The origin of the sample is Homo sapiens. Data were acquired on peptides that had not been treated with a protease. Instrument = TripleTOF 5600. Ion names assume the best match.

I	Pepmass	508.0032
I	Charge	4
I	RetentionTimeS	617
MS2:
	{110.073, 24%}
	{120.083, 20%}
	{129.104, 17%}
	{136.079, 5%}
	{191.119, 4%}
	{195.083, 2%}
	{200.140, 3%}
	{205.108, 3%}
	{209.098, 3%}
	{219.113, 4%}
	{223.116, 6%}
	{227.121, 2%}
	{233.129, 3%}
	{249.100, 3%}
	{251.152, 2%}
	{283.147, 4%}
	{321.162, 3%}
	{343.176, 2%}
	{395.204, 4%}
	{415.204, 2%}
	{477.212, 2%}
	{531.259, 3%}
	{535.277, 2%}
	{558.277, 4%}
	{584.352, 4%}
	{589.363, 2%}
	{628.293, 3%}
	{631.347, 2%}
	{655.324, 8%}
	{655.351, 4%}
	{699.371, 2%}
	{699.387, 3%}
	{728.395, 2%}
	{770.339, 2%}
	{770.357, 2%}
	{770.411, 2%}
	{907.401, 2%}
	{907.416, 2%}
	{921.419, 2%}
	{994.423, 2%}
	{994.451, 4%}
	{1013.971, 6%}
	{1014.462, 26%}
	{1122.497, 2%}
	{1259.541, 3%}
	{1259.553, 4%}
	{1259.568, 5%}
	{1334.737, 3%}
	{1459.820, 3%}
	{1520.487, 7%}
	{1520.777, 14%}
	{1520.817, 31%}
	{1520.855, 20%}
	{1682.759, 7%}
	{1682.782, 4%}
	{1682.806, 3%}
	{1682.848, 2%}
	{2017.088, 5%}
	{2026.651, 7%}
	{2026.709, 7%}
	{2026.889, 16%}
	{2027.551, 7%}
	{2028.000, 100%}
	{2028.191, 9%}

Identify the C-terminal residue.
Alanine, i.e. A.

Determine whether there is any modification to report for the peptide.
No, none.

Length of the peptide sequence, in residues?
Residues: 16.

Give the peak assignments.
{"H immonium": 110.07, "F immonium": 120.08, "a2": 191.12, "b2": 219.11, "y2": 227.12, "y5++": 321.16, "y6": 770.34, "b6": 770.41, "y7": 907.40, "y8": 994.42, "y9": 1122.50, "y10": 1259.55, "y13": 1682.76}

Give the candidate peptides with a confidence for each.
- FAKYFLHQSHEEREHA (very high)

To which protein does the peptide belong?
Ferritin heavy chain (FTH1, P02794), residues 52 to 67.

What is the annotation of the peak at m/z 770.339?
Assignment for m/z 770.339: y6, i.e. the last 6 residues (EEREHA), charge 1+.

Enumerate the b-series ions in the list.
b2 and b6.